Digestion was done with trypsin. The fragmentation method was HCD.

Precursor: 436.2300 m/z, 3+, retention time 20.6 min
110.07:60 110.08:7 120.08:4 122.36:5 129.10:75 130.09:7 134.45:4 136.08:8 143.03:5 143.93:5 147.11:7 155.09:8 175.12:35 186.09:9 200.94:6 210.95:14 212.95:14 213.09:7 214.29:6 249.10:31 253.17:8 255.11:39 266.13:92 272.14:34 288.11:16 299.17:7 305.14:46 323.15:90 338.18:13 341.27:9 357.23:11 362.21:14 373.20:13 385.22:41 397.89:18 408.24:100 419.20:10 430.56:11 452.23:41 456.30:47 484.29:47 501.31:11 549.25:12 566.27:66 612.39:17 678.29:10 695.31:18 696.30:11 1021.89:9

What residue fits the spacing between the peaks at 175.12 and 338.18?
The gap amounts to 163.06; the matching residue is tyrosine (Y) at residue mass 163.06.

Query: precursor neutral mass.
In daltons, 1305.668, from (m/z − 1.00728) × 3.

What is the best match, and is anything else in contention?
1. DRLVKENNYR, probability 90%

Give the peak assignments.
| m/z | ion |
|---|---|
| 566.27 | y(4)+ |
| 456.30 | a(4)+ |
| 484.29 | b(4)+ |
| 385.22 | b(3)+ |
| 452.23 | y(3)+ |
| 255.11 | b(2)-NH3+ |
| 175.12 | y(1)+ |
| 272.14 | b(2)+ |
| 695.31 | y(5)+ |
| 397.89 | y(9)+++ |
| 612.39 | b(5)+ |
| 362.21 | b(6)-H2O++ |
| 338.18 | y(2)+ |
| 549.25 | y(4)-NH3+ |
| 357.23 | a(3)+ |
| 430.56 | precursor-NH3+++ |
| 678.29 | y(5)-NH3+ |
| 136.08 | imm Y |